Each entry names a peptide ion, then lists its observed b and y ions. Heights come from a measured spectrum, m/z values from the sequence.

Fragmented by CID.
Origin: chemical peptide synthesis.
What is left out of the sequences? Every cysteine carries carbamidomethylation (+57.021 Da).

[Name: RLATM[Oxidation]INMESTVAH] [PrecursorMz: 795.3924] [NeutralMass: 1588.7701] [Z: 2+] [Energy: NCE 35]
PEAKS
mz 227.11, height 0.060, assignment y2
mz 326.18, height 0.040, assignment y3
mz 341.23, height 0.040, assignment b3
mz 387.68, height 0.010, assignment y7++
mz 408.72, height 0.010, assignment b7++
mz 427.23, height 0.050, assignment y4
mz 442.28, height 0.030, assignment b4
mz 474.24, height 0.060, assignment b8++
mz 501.24, height 0.020, assignment y9++
mz 514.26, height 0.150, assignment y5
mz 538.77, height 0.170, assignment b9++
mz 574.76, height 0.050, assignment y10++
mz 582.28, height 0.030, assignment b10++
mz 589.31, height 0.040, assignment b5
mz 625.28, height 0.060, assignment y11++
mz 632.80, height 0.080, assignment b11++
mz 643.30, height 0.080, assignment y6
mz 660.80, height 0.050, assignment y12++
mz 682.34, height 0.080, assignment b12++
mz 702.40, height 0.140, assignment b6
mz 717.34, height 0.230, assignment y13++
mz 717.86, height 0.160, assignment b13++
mz 774.35, height 0.110, assignment y7
mz 816.44, height 0.070, assignment b7
mz 888.39, height 0.060, assignment y8
mz 947.48, height 0.100, assignment b8
mz 1001.47, height 0.040, assignment y9
mz 1076.52, height 0.260, assignment b9
mz 1148.51, height 0.030, assignment y10
mz 1163.55, height 0.070, assignment b10
mz 1249.56, height 0.020, assignment y11
mz 1264.60, height 0.090, assignment b11
mz 1320.59, height 0.010, assignment y12
mz 1363.67, height 0.520, assignment b12
mz 1433.68, height 0.110, assignment y13
mz 1434.71, height 1.000, assignment b13
END

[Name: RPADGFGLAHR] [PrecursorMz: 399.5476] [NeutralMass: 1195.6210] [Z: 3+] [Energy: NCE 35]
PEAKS
mz 156.59, height 0.040, assignment y2++
mz 175.12, height 0.110, assignment y1
mz 192.11, height 0.120, assignment y3++
mz 248.65, height 0.140, assignment y4++
mz 254.16, height 0.020, assignment b2
mz 277.16, height 0.320, assignment y5++
mz 312.18, height 0.300, assignment y2
mz 322.66, height 0.090, assignment b6++
mz 325.20, height 0.010, assignment b3
mz 351.17, height 0.270, assignment b7++
mz 379.21, height 0.310, assignment y7++
mz 383.21, height 1.000, assignment y3
mz 407.71, height 0.150, assignment b8++
mz 436.72, height 0.010, assignment y8++
mz 440.23, height 0.180, assignment b4
mz 443.23, height 0.070, assignment b9++
mz 496.30, height 0.170, assignment y4
mz 497.25, height 0.440, assignment b5
mz 511.76, height 0.100, assignment b10++
mz 520.77, height 0.090, assignment y10++
mz 553.32, height 0.430, assignment y5
mz 644.32, height 0.220, assignment b6
mz 701.34, height 0.480, assignment b7
mz 814.42, height 0.080, assignment b8
mz 885.46, height 0.030, assignment b9
END

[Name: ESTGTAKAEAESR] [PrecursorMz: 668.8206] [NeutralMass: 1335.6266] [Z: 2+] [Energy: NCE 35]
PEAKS
mz 262.15, height 0.122, assignment y2
mz 395.71, height 0.049, assignment y7++
mz 431.22, height 0.049, assignment y8++
mz 462.23, height 0.439, assignment y4
mz 473.73, height 0.024, assignment b10++
mz 481.75, height 0.073, assignment y9++
mz 510.26, height 0.244, assignment y10++
mz 560.78, height 0.561, assignment y11++
mz 591.27, height 0.683, assignment y5
mz 604.30, height 1.000, assignment y12++
mz 662.31, height 0.708, assignment y6
mz 746.37, height 0.098, assignment b8
mz 790.41, height 0.756, assignment y7
mz 861.44, height 0.732, assignment y8
mz 875.41, height 0.146, assignment b9
mz 962.49, height 0.122, assignment y9
mz 1019.51, height 0.146, assignment y10
mz 1120.56, height 0.073, assignment y11
mz 1162.52, height 0.024, assignment b12
END

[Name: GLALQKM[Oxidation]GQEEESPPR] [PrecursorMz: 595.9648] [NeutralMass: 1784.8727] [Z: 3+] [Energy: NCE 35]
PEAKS
mz 171.11, height 0.040, assignment b2
mz 175.12, height 0.010, assignment y1
mz 185.12, height 0.020, assignment y3++
mz 242.15, height 0.260, assignment b3
mz 272.17, height 0.030, assignment y2
mz 355.23, height 0.160, assignment b4
mz 357.67, height 0.020, assignment y6++
mz 369.22, height 0.460, assignment y3
mz 379.72, height 0.010, assignment b7++
mz 408.23, height 0.020, assignment b8++
mz 422.20, height 0.050, assignment y7++
mz 456.26, height 0.610, assignment y4
mz 472.26, height 0.180, assignment b9++
mz 483.29, height 0.120, assignment b5
mz 486.23, height 0.030, assignment y8++
mz 514.74, height 0.040, assignment y9++
mz 536.78, height 0.310, assignment b10++
mz 585.30, height 0.430, assignment y5
mz 588.25, height 0.090, assignment y10++
mz 601.30, height 0.050, assignment b11++
mz 611.39, height 0.030, assignment b6
mz 652.30, height 0.720, assignment y11++
mz 665.82, height 0.690, assignment b12++
mz 709.34, height 0.530, assignment b13++
mz 714.34, height 0.280, assignment y6
mz 716.33, height 1.000, assignment y12++
mz 757.86, height 0.020, assignment b14++
mz 758.42, height 0.080, assignment b7
mz 772.87, height 0.660, assignment y13++
mz 806.39, height 0.020, assignment b15++
mz 808.39, height 0.770, assignment y14++
mz 815.44, height 0.050, assignment b8
mz 843.38, height 0.200, assignment y7
mz 943.50, height 0.100, assignment b9
mz 1072.55, height 0.050, assignment b10
END

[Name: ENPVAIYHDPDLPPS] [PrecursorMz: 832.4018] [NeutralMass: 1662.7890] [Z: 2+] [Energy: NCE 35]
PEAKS
mz 300.16, height 0.440, assignment y3
mz 413.24, height 0.020, assignment y4
mz 440.21, height 0.020, assignment b4
mz 511.25, height 0.020, assignment b5
mz 612.80, height 0.020, assignment y11++
mz 624.34, height 0.070, assignment b6
mz 625.32, height 0.040, assignment y6
mz 626.29, height 0.020, assignment b11++
mz 682.83, height 0.030, assignment b12++
mz 710.86, height 0.080, assignment y13++
mz 731.35, height 0.140, assignment b13++
mz 740.35, height 0.020, assignment y7
mz 767.88, height 0.030, assignment y14++
mz 779.88, height 0.070, assignment b14++
mz 787.40, height 0.040, assignment b7
mz 877.41, height 0.040, assignment y8
mz 924.46, height 0.030, assignment b8
mz 1039.48, height 0.050, assignment b9
mz 1040.47, height 0.200, assignment y9
mz 1153.55, height 0.040, assignment y10
mz 1224.59, height 0.040, assignment y11
mz 1251.56, height 0.040, assignment b11
mz 1364.65, height 1.000, assignment b12
mz 1420.71, height 0.010, assignment y13
END

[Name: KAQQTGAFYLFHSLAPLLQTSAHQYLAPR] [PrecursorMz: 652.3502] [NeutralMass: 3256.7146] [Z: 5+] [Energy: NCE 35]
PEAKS
mz 272.17, height 0.010, assignment y2
mz 343.21, height 0.030, assignment y3
mz 374.21, height 0.020, assignment y6++
mz 381.87, height 0.020, assignment y10+++
mz 416.72, height 0.010, assignment b8++
mz 424.55, height 0.060, assignment y11+++
mz 442.74, height 0.020, assignment y7++
mz 456.29, height 0.110, assignment y4
mz 462.25, height 0.090, assignment y12+++
mz 478.26, height 0.090, assignment y8++
mz 493.92, height 0.010, assignment b13+++
mz 498.25, height 0.020, assignment b9++
mz 499.94, height 0.020, assignment y13+++
mz 521.78, height 0.130, assignment y9++
mz 531.61, height 0.020, assignment b14+++
mz 532.29, height 0.300, assignment y14+++
mz 554.79, height 0.020, assignment b10++
mz 555.29, height 0.100, assignment b15+++
mz 555.97, height 0.100, assignment y15+++
mz 557.30, height 0.020, assignment b5
mz 572.30, height 0.480, assignment y10++
mz 587.64, height 0.190, assignment b16+++
mz 593.67, height 0.030, assignment y16+++
mz 614.33, height 0.030, assignment b6
mz 619.36, height 0.190, assignment y5
mz 622.68, height 0.020, assignment y17+++
mz 625.34, height 0.140, assignment b17+++
mz 628.33, height 0.120, assignment b11++
mz 636.33, height 0.720, assignment y11++
mz 663.03, height 0.130, assignment b18+++
mz 668.37, height 0.020, assignment y18+++
mz 685.36, height 0.050, assignment b7
mz 692.87, height 0.200, assignment y12++
mz 696.86, height 0.040, assignment b12++
mz 705.72, height 0.070, assignment b19+++
mz 717.39, height 0.050, assignment y19+++
mz 739.40, height 0.160, assignment b20+++
mz 740.37, height 0.090, assignment b13++
mz 747.41, height 0.030, assignment y6
mz 749.41, height 0.070, assignment y13++
mz 755.08, height 0.050, assignment y20+++
mz 768.41, height 0.020, assignment b21+++
mz 792.09, height 0.020, assignment b22+++
mz 796.91, height 0.170, assignment b14++
mz 797.94, height 0.200, assignment y14++
mz 809.44, height 0.090, assignment y21+++
mz 832.43, height 1.000, assignment b8
mz 833.46, height 0.360, assignment y15++
mz 837.78, height 0.010, assignment b23+++
mz 858.46, height 0.060, assignment y22+++
mz 880.46, height 0.020, assignment b24+++
mz 880.96, height 0.040, assignment b16++
mz 882.14, height 0.040, assignment y23+++
mz 901.15, height 0.030, assignment y24+++
mz 934.83, height 0.030, assignment y25+++
mz 937.50, height 0.850, assignment b17++
mz 994.04, height 0.130, assignment b18++
mz 995.49, height 0.070, assignment b9
mz 996.19, height 0.010, assignment b27+++
mz 1058.07, height 0.020, assignment b19++
END

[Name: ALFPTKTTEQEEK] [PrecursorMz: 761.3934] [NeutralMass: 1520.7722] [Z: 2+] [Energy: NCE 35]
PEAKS
mz 276.16, height 0.070, assignment y2
mz 332.20, height 0.040, assignment b3
mz 405.20, height 0.020, assignment y3
mz 496.75, height 0.060, assignment y8++
mz 530.30, height 0.010, assignment b5
mz 533.26, height 0.080, assignment y4
mz 547.27, height 0.060, assignment y9++
mz 559.30, height 0.010, assignment b10++
mz 595.80, height 1.000, assignment y10++
mz 658.39, height 0.050, assignment b6
mz 662.30, height 0.030, assignment y5
mz 669.33, height 0.930, assignment y11++
mz 688.34, height 0.020, assignment b12++
mz 725.87, height 0.040, assignment y12++
mz 860.49, height 0.020, assignment b8
mz 864.39, height 0.280, assignment y7
mz 989.53, height 0.070, assignment b9
mz 992.49, height 0.110, assignment y8
mz 1093.54, height 0.090, assignment y9
mz 1117.59, height 0.020, assignment b10
mz 1190.59, height 0.550, assignment y10
mz 1246.63, height 0.080, assignment b11
mz 1337.66, height 0.040, assignment y11
mz 1375.67, height 0.060, assignment b12
END

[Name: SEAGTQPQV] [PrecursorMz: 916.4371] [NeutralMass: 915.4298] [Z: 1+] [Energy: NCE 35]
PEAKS
mz 288.12, height 0.026, assignment b3
mz 343.20, height 1.000, assignment y3
mz 345.14, height 0.026, assignment b4
mz 446.19, height 0.052, assignment b5
mz 471.26, height 0.104, assignment y4
mz 572.30, height 0.013, assignment y5
mz 574.25, height 0.844, assignment b6
mz 629.33, height 0.091, assignment y6
mz 671.30, height 0.052, assignment b7
mz 700.36, height 0.506, assignment y7
mz 799.36, height 0.286, assignment b8
mz 829.41, height 0.013, assignment y8
END

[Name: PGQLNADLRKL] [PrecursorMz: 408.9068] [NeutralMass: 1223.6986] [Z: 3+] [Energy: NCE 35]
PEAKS
mz 132.10, height 0.070, assignment y1
mz 155.08, height 0.047, assignment b2
mz 208.65, height 0.023, assignment y3++
mz 260.20, height 0.035, assignment y2
mz 265.19, height 1.000, assignment y4++
mz 283.14, height 0.151, assignment b3
mz 322.71, height 0.093, assignment y5++
mz 358.23, height 0.151, assignment y6++
mz 396.22, height 0.093, assignment b4
mz 415.25, height 0.035, assignment y7++
mz 416.30, height 0.221, assignment y3
mz 471.79, height 0.221, assignment y8++
mz 483.26, height 0.058, assignment b9++
mz 510.27, height 0.093, assignment b5
mz 529.38, height 0.140, assignment y4
mz 535.82, height 0.256, assignment y9++
mz 547.31, height 0.151, assignment b10++
mz 564.33, height 0.651, assignment y10++
mz 581.30, height 0.023, assignment b6
mz 644.41, height 0.128, assignment y5
mz 696.33, height 0.326, assignment b7
mz 715.45, height 0.070, assignment y6
mz 829.49, height 0.035, assignment y7
END

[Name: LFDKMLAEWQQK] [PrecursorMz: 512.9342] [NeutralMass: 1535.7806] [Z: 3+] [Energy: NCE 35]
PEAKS
mz 261.16, height 0.070, assignment b2
mz 275.17, height 0.010, assignment y2
mz 295.16, height 0.020, assignment y4++
mz 359.68, height 0.020, assignment y5++
mz 374.71, height 0.010, assignment b6++
mz 376.19, height 0.020, assignment b3
mz 395.20, height 0.040, assignment y6++
mz 403.23, height 0.030, assignment y3
mz 410.23, height 0.040, assignment b7++
mz 451.74, height 0.020, assignment y7++
mz 474.75, height 0.050, assignment b8++
mz 504.28, height 0.060, assignment b4
mz 567.79, height 0.030, assignment b9++
mz 581.31, height 0.040, assignment y9++
mz 589.31, height 0.160, assignment y4
mz 631.82, height 0.020, assignment b10++
mz 635.32, height 0.020, assignment b5
mz 638.82, height 1.000, assignment y10++
mz 695.84, height 0.070, assignment b11++
mz 712.36, height 0.420, assignment y11++
mz 718.35, height 0.100, assignment y5
mz 748.41, height 0.050, assignment b6
mz 789.39, height 0.050, assignment y6
mz 819.44, height 0.040, assignment b7
mz 948.49, height 0.030, assignment b8
END

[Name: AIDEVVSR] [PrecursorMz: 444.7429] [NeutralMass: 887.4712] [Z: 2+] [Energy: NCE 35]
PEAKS
mz 175.12, height 0.030, assignment y1
mz 185.13, height 0.250, assignment b2
mz 262.15, height 0.140, assignment y2
mz 300.16, height 0.080, assignment b3
mz 352.68, height 0.040, assignment y6++
mz 361.22, height 0.290, assignment y3
mz 409.22, height 0.030, assignment y7++
mz 429.20, height 0.110, assignment b4
mz 460.29, height 0.140, assignment y4
mz 528.27, height 0.160, assignment b5
mz 589.33, height 0.110, assignment y5
mz 627.33, height 0.090, assignment b6
mz 704.36, height 1.000, assignment y6
mz 714.37, height 0.030, assignment b7
END

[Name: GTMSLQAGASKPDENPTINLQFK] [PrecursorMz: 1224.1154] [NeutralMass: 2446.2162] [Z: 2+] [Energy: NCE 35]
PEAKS
mz 422.24, height 0.020, assignment y3
mz 490.23, height 0.030, assignment b5
mz 535.32, height 0.050, assignment y4
mz 618.29, height 0.010, assignment b6
mz 649.37, height 0.230, assignment y5
mz 689.33, height 0.040, assignment b7
mz 746.35, height 0.040, assignment b8
mz 762.45, height 0.070, assignment y6
mz 772.41, height 0.020, assignment y13++
mz 815.93, height 0.020, assignment y14++
mz 817.39, height 0.060, assignment b9
mz 843.39, height 0.010, assignment b17++
mz 851.44, height 0.040, assignment y15++
mz 863.50, height 0.040, assignment y7
mz 879.95, height 0.020, assignment y16++
mz 899.94, height 0.020, assignment b18++
mz 904.42, height 0.060, assignment b10
mz 915.47, height 0.050, assignment y17++
mz 956.96, height 0.060, assignment b19++
mz 960.55, height 0.280, assignment y8
mz 979.50, height 0.060, assignment y18++
mz 1013.50, height 0.070, assignment b20++
mz 1032.51, height 0.130, assignment b11
mz 1036.04, height 0.060, assignment y19++
mz 1074.59, height 0.170, assignment y9
mz 1077.53, height 0.070, assignment b21++
mz 1079.56, height 0.100, assignment y20++
mz 1129.57, height 0.020, assignment b12
mz 1145.08, height 0.090, assignment y21++
mz 1151.06, height 0.100, assignment b22++
mz 1195.60, height 0.020, assignment y22++
mz 1203.64, height 0.340, assignment y10
mz 1244.59, height 0.170, assignment b13
mz 1318.66, height 0.040, assignment y11
mz 1373.64, height 0.110, assignment b14
mz 1415.72, height 1.000, assignment y12
mz 1487.68, height 0.250, assignment b15
mz 1543.81, height 0.120, assignment y13
mz 1584.73, height 0.010, assignment b16
mz 1630.84, height 0.210, assignment y14
mz 1685.78, height 0.060, assignment b17
mz 1701.88, height 0.060, assignment y15
mz 1758.90, height 0.110, assignment y16
mz 1798.86, height 0.160, assignment b18
mz 1829.94, height 0.070, assignment y17
mz 1912.91, height 0.040, assignment b19
mz 1958.00, height 0.010, assignment y18
END

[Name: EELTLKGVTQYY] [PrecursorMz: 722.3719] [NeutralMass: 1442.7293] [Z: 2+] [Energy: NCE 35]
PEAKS
mz 259.09, height 0.050, assignment b2
mz 345.14, height 0.720, assignment y2
mz 372.18, height 0.080, assignment b3
mz 386.22, height 0.050, assignment b7++
mz 473.20, height 0.180, assignment y3
mz 486.26, height 0.020, assignment y8++
mz 536.79, height 0.030, assignment y9++
mz 550.30, height 0.380, assignment b10++
mz 574.25, height 0.580, assignment y4
mz 586.31, height 0.240, assignment b5
mz 593.33, height 0.050, assignment y10++
mz 631.83, height 1.000, assignment b11++
mz 657.85, height 0.010, assignment y11++
mz 673.32, height 0.040, assignment y5
mz 714.40, height 0.050, assignment b6
mz 730.34, height 0.020, assignment y6
mz 771.42, height 0.020, assignment b7
mz 858.44, height 0.340, assignment y7
mz 870.49, height 0.770, assignment b8
mz 971.54, height 0.400, assignment b9
mz 1072.57, height 0.200, assignment y9
mz 1099.60, height 0.790, assignment b10
mz 1185.65, height 0.120, assignment y10
mz 1262.66, height 0.080, assignment b11
END